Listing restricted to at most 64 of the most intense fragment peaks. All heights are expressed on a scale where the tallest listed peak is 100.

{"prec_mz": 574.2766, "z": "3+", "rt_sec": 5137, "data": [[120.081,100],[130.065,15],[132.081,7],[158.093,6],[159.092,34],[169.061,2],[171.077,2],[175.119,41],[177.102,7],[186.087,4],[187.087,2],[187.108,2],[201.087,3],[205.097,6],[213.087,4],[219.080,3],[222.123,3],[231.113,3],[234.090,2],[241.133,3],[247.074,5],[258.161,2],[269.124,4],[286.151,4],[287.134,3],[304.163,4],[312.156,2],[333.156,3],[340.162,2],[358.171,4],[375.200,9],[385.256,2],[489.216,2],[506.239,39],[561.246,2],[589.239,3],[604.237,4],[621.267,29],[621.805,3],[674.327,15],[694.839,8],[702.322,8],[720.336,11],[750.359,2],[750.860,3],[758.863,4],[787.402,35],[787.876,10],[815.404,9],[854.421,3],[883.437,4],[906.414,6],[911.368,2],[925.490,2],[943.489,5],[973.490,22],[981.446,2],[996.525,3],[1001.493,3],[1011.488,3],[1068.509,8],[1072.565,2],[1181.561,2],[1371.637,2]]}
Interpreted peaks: -
Shortlist: none found

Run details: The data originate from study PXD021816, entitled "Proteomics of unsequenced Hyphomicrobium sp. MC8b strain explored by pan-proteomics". The sample analysed here came from Hyphomicrobium sp. MC8b. Conditions of this sample: strain: MC8b; material: cells; medium: mineral minimal medium; time: exponential phase; genome: PRJEB40967. enzyme=trypsin. Measured on Q Exactive HF.